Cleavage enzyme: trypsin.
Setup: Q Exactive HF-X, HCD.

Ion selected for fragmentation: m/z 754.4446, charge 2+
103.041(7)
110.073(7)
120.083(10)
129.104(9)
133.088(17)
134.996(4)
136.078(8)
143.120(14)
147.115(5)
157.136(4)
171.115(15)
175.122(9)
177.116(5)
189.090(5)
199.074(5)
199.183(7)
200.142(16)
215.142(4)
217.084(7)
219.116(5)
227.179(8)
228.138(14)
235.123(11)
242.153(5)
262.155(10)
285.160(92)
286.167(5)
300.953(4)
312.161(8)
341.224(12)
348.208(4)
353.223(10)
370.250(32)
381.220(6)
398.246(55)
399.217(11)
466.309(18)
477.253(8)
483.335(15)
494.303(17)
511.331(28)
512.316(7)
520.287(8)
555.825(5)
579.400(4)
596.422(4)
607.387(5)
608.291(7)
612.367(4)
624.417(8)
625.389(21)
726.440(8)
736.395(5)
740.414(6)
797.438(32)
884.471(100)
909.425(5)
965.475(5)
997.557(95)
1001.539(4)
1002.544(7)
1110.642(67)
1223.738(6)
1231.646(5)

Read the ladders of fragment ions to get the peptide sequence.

Charge 2+ and m/z 754.4446 put the neutral mass of the precursor at 1506.875 Da.

y series, reading in from the C-terminus, initial value water plus a proton (19.018):
y1 175.122: +156.104 = R
y2 262.155: +87.033 = S
y3 399.217: +137.062 = H
y5 625.389: +226.172 = possibly L/I + L/I
y6 740.414: +115.025 = D
y7 797.438: +57.024 = G
y8 884.471: +87.033 = S
y9 997.557: +113.086 = L/I
y10 1110.642: +113.085 = L/I
y11 1223.738: +113.096 = L/I
Last y ion to MH+: 284.14 = a gap, perhaps F + H, or Q + R

Starting from a proton (1.007), the b series reads from the N-terminus:
b2 171.115: +170.108 = a gap, perhaps A + V, or G + L/I
b3 285.160: +114.045 = N
b4 398.246: +113.086 = L/I
b5 511.331: +113.085 = L/I
b6 624.417: +113.086 = L/I

Together the steps give <170.108>NLLLSGD<226.172>HSR, with each open stretch written as its mass. Mass does not tell L from I, so L stands for either.

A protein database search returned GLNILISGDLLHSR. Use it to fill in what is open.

GL weighs 170.106, for the gap of 170.108.
LL weighs 226.168, for the gap of 226.172.
Calculated mass 1506.852 Da; observed 1506.875 Da.

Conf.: 0.99
Identified fragments: 175.122 = y1 | 262.155 = y2 | 399.217 = y3 | 625.389 = y5 | 740.414 = y6 | 797.438 = y7 | 884.471 = y8 | 997.557 = y9 | 1110.642 = y10 | 555.825 = y10²⁺ | 1223.738 = y11 | 612.367 = y11²⁺ | 171.115 = b2 | 285.160 = b3 | 398.246 = b4 | 511.331 = b5 | 624.417 = b6 | 381.220 = b4-NH3 | 494.303 = b5-NH3 | 607.387 = b6-NH3 | 143.120 = a2 | 370.250 = a4 | 483.335 = a5 | 596.422 = a6 | 199.183 = IL-CO internal | 200.142 = LN-CO internal | 227.179 = IL internal | 228.138 = LN internal | 341.224 = LNI internal | 110.073 = imm H